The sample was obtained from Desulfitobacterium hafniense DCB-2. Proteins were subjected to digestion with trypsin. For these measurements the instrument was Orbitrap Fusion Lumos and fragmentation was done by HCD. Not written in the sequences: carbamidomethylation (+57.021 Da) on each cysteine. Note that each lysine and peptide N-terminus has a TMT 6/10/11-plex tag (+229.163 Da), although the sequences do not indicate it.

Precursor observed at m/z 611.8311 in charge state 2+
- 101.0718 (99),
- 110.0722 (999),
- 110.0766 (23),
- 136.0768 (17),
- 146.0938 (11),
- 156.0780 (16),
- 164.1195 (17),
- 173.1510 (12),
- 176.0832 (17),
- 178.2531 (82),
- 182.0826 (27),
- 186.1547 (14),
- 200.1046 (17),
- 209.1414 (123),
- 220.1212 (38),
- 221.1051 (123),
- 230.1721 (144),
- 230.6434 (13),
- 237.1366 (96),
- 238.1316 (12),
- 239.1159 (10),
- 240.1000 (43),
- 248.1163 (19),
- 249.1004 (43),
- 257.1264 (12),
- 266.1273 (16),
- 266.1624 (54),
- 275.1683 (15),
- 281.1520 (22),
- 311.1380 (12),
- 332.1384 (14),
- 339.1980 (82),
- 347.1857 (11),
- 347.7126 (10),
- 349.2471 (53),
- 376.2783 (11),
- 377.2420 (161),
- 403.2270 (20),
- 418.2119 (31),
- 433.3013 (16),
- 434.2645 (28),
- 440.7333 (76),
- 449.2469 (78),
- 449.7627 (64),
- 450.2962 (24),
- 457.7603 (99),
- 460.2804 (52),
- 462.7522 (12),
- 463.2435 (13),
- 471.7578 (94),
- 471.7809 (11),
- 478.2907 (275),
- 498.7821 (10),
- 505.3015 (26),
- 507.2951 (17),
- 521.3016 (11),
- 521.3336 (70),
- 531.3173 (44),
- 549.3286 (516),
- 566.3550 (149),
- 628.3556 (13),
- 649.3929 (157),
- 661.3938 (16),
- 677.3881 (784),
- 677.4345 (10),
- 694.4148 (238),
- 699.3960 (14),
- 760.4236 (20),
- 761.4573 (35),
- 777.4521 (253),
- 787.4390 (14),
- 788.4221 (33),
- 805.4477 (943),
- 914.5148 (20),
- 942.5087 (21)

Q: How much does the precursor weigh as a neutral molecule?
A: Computed: 1221.648 Da. Method: (m/z − 1.00728) × 2.

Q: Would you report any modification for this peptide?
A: Nope.

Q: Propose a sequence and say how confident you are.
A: FTAQQHVY, 0.99

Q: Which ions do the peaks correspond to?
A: {"y1 +Y": 182.0826, "y2 +V": 281.1520, "y3 +H": 418.2119, "b1 +F": 377.2420, "b2 +T": 478.2907, "b3 +A": 549.3286, "b4 +Q": 677.3881, "b5 +Q": 805.4477, "b6 +H": 942.5087, "b6 2+": 471.7578, "b2-H2O": 460.2804, "b3-H2O": 531.3173, "b5-H2O": 787.4390, "b5-NH3": 788.4221, "b6-H2O 2+": 462.7522, "b6-NH3 2+": 463.2435, "a1": 349.2471, "a2": 450.2962, "a3": 521.3336, "a4": 649.3929, "a5": 777.4521, "a6": 914.5148, "internal AQ": 200.1046, "internal HV-CO": 209.1414, "internal HV": 237.1366, "internal QH-CO": 238.1316, "internal QQ": 257.1264, "internal QH": 266.1273, "imm(Q)": 101.0718, "imm(H)": 110.0722, "imm(Y)": 136.0768, "whole tag": 230.1721}

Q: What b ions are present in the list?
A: b1, b2, b3, b4, b5 and b6.

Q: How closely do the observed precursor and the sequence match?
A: m/z (calc) = 611.8245; error = +10.7 ppm.

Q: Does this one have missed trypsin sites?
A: Missed cleavages: none.

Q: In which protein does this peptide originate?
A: [methyl-Co(III) glycine betaine-specific corrinoid protein]--tetrahydrofolate methyltransferase (mtgA, Q24SP6), residues 4 to 11.